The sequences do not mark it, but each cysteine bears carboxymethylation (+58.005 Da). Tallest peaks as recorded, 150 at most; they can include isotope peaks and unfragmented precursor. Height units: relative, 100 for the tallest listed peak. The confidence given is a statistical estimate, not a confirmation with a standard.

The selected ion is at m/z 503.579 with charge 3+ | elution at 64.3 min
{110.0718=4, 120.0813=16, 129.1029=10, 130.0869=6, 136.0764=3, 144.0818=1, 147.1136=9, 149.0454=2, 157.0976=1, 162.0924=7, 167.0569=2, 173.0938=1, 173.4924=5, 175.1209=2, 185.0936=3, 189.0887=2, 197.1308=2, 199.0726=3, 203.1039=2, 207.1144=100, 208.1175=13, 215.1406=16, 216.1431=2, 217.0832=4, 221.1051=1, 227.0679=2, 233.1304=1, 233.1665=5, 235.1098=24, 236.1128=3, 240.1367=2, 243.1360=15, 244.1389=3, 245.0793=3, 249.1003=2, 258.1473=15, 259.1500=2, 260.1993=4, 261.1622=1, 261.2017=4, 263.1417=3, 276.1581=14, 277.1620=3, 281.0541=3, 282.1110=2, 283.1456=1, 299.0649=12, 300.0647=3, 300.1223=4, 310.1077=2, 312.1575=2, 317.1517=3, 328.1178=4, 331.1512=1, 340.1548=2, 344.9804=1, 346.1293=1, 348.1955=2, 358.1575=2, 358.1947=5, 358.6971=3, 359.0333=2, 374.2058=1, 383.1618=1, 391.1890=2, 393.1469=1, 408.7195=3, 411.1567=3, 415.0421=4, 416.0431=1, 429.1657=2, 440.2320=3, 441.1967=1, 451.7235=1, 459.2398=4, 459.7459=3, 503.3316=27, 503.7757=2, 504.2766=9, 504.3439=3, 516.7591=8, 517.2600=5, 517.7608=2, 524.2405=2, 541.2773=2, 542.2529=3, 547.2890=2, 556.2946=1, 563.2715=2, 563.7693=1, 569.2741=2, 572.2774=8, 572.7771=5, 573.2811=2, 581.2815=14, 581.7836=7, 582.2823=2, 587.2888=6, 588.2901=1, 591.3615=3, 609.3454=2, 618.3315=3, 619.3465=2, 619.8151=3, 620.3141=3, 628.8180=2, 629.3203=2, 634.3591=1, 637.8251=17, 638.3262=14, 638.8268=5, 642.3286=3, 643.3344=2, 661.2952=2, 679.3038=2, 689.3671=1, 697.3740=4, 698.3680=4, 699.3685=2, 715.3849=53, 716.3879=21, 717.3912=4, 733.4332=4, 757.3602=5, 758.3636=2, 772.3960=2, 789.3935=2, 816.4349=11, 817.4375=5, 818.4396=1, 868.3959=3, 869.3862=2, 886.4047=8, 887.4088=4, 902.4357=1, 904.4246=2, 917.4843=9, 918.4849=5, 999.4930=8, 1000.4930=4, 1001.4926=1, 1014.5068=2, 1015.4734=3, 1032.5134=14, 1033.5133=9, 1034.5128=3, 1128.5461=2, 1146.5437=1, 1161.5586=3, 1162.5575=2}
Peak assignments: 147.1136: y1; 276.1581: y2; 391.1890: y3; 547.2890: y4; 618.3315: y5; 715.3849: y6; 358.1947: y6^2; 816.4349: y7; 408.7195: y7^2; 917.4843: y8; 459.2398: y8^2; 1032.5134: y9; 516.7591: y9^2; 1161.5586: y10; 581.2815: y10^2; 637.8251: y11^2; 235.1098: b2; 348.1955: b3; 129.1029: y1-H2O; 130.0869: y1-NH3; 258.1473: y2-H2O; 697.3740: y6-H2O; 698.3680: y6-NH3; 1014.5068: y9-H2O; 1015.4734: y9-NH3; 572.2774: y10-H2O^2; 628.8180: y11-H2O^2; 629.3203: y11-NH3^2; 207.1144: a2; 185.0936: internal-TT-H2O; 189.0887: internal-DT-CO; 199.0726: internal-DT-H2O; 203.1039: internal-TT; 215.1406: internal-LE-CO; 217.0832: internal-DT; 227.0679: internal-ED-H2O; 233.1665: internal-FL-CO; 243.1360: internal-LE; 245.0793: internal-ED; 261.1622: internal-FL; 328.1178: internal-EDT-H2O; 346.1293: internal-EDT; 440.2320: internal-PARD; 569.2741: internal-PARDE; 120.0813: imm F; 208.1175: a2 13C; 216.1431: internal-LE-CO 13C; 236.1128: b2 13C; 244.1389: internal-LE 13C; 259.1500: y2-H2O 13C; 277.1620: y2 13C; 358.6971: y6^2 13C; 459.7459: y8^2 13C; 517.2600: y9^2 13C; 517.7608: y9^2 13C2; 572.7771: y10-H2O^2 13C; 573.2811: y10-H2O^2 13C2; 581.7836: y10^2 13C; 582.2823: y10^2 13C2; 638.3262: y11^2 13C; 638.8268: y11^2 13C2; 699.3685: y6-NH3 13C; 716.3879: y6 13C; 717.3912: y6 13C2; 817.4375: y7 13C; 818.4396: y7 13C2; 918.4849: y8 13C; 1033.5133: y9 13C; 1034.5128: y9 13C2; 1162.5575: y10 13C
Best candidate: SFLEDTTPARDEK
Reliability: 99%
Alternatives: n/a
Cleavages seen: 11 of 12
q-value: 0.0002
Protein match: Rab-like protein 6 (RABL6, Q3YEC7)
Residues: 402-414
Organism: Homo sapiens
Measured neutral mass: 1507.715 Da

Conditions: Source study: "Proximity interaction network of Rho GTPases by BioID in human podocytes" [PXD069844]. The specimen is from Homo sapiens. Sample details: material: immortalized podocytes, streptavidin pulldown; treatment: BioID bait Rac1; genotype: wild type. The sample was digested using trypsin. Spectra from Orbitrap Fusion.